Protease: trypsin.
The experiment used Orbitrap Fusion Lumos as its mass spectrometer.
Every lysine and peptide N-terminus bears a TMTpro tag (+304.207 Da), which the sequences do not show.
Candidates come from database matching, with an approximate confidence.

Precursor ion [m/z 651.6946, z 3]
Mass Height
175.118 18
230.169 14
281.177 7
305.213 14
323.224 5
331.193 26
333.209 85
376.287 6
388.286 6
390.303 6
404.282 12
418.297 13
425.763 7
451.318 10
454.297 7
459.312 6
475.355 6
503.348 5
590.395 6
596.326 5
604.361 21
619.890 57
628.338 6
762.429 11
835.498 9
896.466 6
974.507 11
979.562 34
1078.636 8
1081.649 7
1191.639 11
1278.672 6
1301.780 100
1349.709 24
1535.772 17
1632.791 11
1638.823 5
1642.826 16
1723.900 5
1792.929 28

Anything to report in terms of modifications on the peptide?
No, none.

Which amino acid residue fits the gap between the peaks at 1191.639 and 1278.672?
The difference is 87.033, which corresponds to serine (S), residue mass 87.032.

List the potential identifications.
IADASPDEGWKR - 0.99

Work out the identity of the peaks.
y(1) +R = 175.118, y(4)++ +GWK = 425.763, y(5) +E = 979.562, y(7) +PD = 1191.639, y(7)++ = 596.326, y(8) +S = 1278.672, y(9) +A = 1349.709, y(11) +AD = 1535.772, b(1) +I = 418.297, b(3) +AD = 604.361, b(5) +AS = 762.429, b(7) +PD = 974.507, y(2)-NH3 = 590.395, a(1) = 390.303, tag ion = 305.213

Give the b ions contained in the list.
b1, b3, b5 and b7.

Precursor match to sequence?
The calculated value is m/z 651.6944, and the resulting error is +0.4 ppm.

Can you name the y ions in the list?
y1, y4, y5, y7, y8, y9 and y11.